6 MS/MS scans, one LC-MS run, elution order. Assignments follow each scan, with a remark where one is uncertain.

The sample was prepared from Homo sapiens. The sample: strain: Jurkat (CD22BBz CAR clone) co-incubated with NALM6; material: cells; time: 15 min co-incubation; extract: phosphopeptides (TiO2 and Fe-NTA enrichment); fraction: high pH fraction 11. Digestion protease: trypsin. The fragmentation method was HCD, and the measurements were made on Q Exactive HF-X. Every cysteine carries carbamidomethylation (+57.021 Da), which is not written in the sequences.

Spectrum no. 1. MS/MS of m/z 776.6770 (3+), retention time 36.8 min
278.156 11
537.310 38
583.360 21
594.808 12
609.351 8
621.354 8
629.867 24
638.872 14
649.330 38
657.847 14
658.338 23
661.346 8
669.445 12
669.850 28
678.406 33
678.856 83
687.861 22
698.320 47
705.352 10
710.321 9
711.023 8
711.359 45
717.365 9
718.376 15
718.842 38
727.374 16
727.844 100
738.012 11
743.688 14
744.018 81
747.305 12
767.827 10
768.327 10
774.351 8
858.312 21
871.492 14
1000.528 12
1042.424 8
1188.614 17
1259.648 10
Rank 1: R(+6)DS(ph)SES(ph)QLASTESDK(+4)PTTGR(+6) - 0.30; alternatively R(+6)DSS(ph)ES(ph)QLASTESDK(+4)PTTGR(+6) - 0.30; alternatively R(+6)DS(ph)S(ph)ESQLASTESDK(+4)PTTGR(+6) - 0.25
Fragment annotation for the leading candidate: 278.156: b2 | 537.310: y5 | 594.808: y11++ | 744.018: precursor-H3PO4+++ | 858.312: b7-H3PO4 | 871.492: y8 | 1000.528: y9 | 1042.424: b9-H3PO4 | 1188.614: y11 | 1259.648: y12

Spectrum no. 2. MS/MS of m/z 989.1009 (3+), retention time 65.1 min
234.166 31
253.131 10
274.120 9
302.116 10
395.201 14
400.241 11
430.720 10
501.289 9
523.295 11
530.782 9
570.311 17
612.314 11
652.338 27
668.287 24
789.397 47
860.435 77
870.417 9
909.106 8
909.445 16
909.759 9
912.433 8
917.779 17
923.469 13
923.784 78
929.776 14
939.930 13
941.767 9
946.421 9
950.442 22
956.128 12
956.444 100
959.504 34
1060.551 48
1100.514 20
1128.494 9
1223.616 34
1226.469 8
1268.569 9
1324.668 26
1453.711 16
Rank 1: R(+6)APS(ph)TS(ph)PSFEGTQETYTVAHEENVR(+6) - 0.75; alternatively R(+6)APST(ph)S(ph)PSFEGTQETYTVAHEENVR(+6) - 0.20
Fragment annotation for the leading candidate: 234.166: b2 | 395.201: y6++ | 400.241: b4-H3PO4 | 430.720: y7++ | 501.289: b5-H3PO4 | 523.295: y4 | 530.782: y9++ | 612.314: y10++ | 652.338: y5 | 668.287: b6-H3PO4 | 789.397: y6 | 860.435: y7 | 870.417: y15++ | 956.444: precursor-H3PO4+++ | 959.504: y8 | 1060.551: y9 | 1100.514: y19++ | 1128.494: b10-H3PO4 | 1223.616: y10 | 1226.469: b10 | 1324.668: y11 | 1453.711: y12

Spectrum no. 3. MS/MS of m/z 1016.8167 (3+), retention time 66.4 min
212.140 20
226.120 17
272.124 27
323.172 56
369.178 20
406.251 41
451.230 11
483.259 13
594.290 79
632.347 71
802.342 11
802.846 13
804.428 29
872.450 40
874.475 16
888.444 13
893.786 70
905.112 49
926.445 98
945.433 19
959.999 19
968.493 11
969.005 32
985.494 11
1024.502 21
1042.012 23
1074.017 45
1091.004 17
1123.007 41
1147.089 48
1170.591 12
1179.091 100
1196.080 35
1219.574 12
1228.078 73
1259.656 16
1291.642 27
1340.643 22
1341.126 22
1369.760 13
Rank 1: VGDPPQPLPEEPM(ox)EVQGAER(+6)AS(ph)PEPQR(+6) - 0.90
Elemental formula: C113[13C]12H199N36O48PS | Bonds covered: 7 of 26
Fragment annotation: 226.120: int(PQ) | 272.124: b3 | 323.172: int(PPQ) | 369.178: b4 | 406.251: y3 | 594.290: b6 | 632.347: y5 | 804.428: b8 | 926.445: y24+++ | 945.433: y16++ | 1074.017: y19-H3PO4++ | 1091.004: y19-CH4SO++ | 1123.007: y19++ | 1179.091: y21-H3PO4++ | 1196.080: y21-CH4SO++ | 1228.078: y21++ | 1291.642: y23-H3PO4++ | 1340.643: y23++

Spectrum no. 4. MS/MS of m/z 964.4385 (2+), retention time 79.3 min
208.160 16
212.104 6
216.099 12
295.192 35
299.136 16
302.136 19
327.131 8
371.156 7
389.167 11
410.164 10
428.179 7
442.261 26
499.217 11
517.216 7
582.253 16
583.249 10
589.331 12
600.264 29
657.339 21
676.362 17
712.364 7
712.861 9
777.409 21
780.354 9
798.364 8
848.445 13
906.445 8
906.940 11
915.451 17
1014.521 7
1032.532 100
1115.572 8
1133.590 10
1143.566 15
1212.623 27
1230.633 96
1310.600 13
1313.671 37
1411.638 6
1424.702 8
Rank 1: TAESQT(ph)PTPSATSFFSGK(+4) - 0.80; alternatively TAESQTPT(ph)PSATSFFSGK(+4) - 0.20
Fragment annotation for the leading candidate: 208.160: y2 | 216.099: int(SQ) | 295.192: y3 | 302.136: b3 | 371.156: b4-H2O | 389.167: b4 | 442.261: y4 | 499.217: b5-H2O | 589.331: y5 | 600.264: b6-H3PO4 | 657.339: y13-H3PO4++ | 676.362: y6 | 777.409: y7 | 798.364: b8-H3PO4 | 848.445: y8 | 915.451: precursor-H3PO4++ | 1014.521: y10-H2O | 1032.532: y10 | 1115.572: y11-H2O | 1133.590: y11 | 1212.623: y12-H2O | 1230.633: y12 | 1313.671: y13-H3PO4 | 1411.638: y13

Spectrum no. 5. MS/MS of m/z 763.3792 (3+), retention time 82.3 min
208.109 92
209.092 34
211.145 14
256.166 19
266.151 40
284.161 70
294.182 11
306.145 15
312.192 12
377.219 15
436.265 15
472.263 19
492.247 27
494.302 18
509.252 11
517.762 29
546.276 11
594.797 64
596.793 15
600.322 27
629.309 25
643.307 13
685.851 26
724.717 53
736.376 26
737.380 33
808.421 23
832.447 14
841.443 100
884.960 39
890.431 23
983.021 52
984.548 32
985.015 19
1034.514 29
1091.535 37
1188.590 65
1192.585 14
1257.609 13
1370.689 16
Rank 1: QPPVSPLTLS(ph)PGPEAHQGFSR(+6) - 0.99
Elemental formula: C92[13C]6H153N28O33P | Bonds covered: 8 of 20
Fragment annotation: 208.109: b2-H2O | 209.092: b2-NH3 | 211.145: int(PL) | 266.151: int(PVS-H2O) | 284.161: int(PVS) | 294.182: int(PPV) | 306.145: b3-NH3 | 312.192: int(PLT) | 472.263: y4 | 492.247: b5-NH3 | 494.302: int(PVSPL) | 509.252: y9-NH3++ | 517.762: y9++ | 546.276: y10++ | 594.797: y11++ | 600.322: y5 | 629.309: y12-H3PO4++ | 685.851: y13-H3PO4++ | 736.376: y14-H3PO4++ | 737.380: y6 | 808.421: y7 | 841.443: y16-H3PO4++ | 884.960: y17-H3PO4++ | 890.431: y16++ | 983.021: y19-H3PO4++ | 1034.514: y9 | 1091.535: y10 | 1188.590: y11 | 1257.609: y12-H3PO4 | 1370.689: y13-H3PO4

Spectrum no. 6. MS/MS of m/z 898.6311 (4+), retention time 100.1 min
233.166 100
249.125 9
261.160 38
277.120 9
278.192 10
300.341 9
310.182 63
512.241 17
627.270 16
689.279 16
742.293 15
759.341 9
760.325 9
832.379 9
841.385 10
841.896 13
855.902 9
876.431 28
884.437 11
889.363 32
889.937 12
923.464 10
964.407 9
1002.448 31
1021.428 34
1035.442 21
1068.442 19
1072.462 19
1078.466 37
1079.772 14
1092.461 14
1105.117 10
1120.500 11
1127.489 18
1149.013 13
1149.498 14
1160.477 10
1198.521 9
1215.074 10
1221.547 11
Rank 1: LFEDDDSNEK(+4)LFDEEEDSS(ph)EK(+4)LFDDSDER(+6) - 0.45; alternatively LFEDDDSNEK(+4)LFDEEEDS(ph)SEK(+4)LFDDSDER(+6) - 0.45
Fragment annotation for the leading candidate: 233.166: a2 | 249.125: int(FE-CO) | 261.160: b2 | 277.120: int(FE) | 310.182: y2 | 512.241: y4 | 627.270: y5 | 742.293: y6 | 889.363: y7 | 1002.448: y8 | 1092.461: y18-H3PO4++ | 1149.013: y19-H3PO4++ | 1215.074: y20-H3PO4++